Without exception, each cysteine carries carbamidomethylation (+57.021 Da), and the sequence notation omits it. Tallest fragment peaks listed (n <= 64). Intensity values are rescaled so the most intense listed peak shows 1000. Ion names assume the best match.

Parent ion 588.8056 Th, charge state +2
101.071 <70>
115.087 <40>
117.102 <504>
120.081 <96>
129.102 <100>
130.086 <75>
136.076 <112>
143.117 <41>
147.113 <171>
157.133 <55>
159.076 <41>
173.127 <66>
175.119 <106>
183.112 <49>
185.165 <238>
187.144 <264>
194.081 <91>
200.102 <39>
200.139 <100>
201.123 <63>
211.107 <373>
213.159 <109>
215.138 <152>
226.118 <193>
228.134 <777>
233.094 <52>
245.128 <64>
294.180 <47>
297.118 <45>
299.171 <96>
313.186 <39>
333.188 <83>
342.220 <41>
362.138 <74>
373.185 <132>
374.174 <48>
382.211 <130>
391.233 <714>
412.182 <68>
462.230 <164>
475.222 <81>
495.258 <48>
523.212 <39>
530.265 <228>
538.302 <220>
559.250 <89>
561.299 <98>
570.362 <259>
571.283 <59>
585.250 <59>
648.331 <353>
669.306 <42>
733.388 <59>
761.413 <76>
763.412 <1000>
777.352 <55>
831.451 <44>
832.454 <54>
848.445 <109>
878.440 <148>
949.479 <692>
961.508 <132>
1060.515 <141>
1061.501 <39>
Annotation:
147.113 → y1
294.180 → y2
391.233 → y3
538.302 → y4
763.412 → y6
382.211 → y6²⁺
878.440 → y7
949.479 → y8
228.134 → b2
299.171 → b3
129.102 → y1-H2O
130.086 → y1-NH3
1060.515 → y9-NH3
530.265 → y9-H2O²⁺
211.107 → b2-NH3
200.139 → a2
200.102 → int. QA
226.118 → int. PQ
245.128 → int. FP
373.185 → int. PQF
412.182 → int. QADP
101.071 → imm. Q
120.081 → imm. F
Peptide candidates:
#1 VQADPQFPFK 99%
Modified residues: none
Error: -0.7 ppm
Explained intensity: 58%
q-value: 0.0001
Source protein: Uncharacterized protein (AXG93_2556s1030, A0A176VEL4)
Position in protein: 312-321
Species: Marchantia polymorpha
Measured neutral mass: 1175.597 Da

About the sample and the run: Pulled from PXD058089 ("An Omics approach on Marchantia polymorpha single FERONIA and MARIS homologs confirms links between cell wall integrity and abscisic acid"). The sample originates from Marchantia polymorpha. Protease for the digest: trypsin. Fragmentation: HCD; instrument: Q Exactive Plus.